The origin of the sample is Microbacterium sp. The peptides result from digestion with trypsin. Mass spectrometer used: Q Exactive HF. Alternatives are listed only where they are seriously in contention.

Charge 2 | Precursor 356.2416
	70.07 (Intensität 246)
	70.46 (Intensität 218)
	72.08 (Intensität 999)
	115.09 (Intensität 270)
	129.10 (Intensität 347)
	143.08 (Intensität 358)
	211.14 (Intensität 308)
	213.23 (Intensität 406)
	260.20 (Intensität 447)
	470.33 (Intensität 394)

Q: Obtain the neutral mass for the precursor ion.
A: 710.469 Da, the result of (m/z minus 1.00728) times 2.

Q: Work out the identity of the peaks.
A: 70.07 Imm-P | 72.08 Imm-V | 115.09 a2 | 129.10 y1-H2O | 143.08 b2 | 211.14 int. PI | 260.20 y2 | 470.33 y4

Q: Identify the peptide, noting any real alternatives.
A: AAVPILK, 90%; alternatively AAVPLLK, 5%

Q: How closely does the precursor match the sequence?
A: Error in ppm: -0.6 (calculated m/z 356.2418).

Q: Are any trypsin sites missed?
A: The peptide contains none.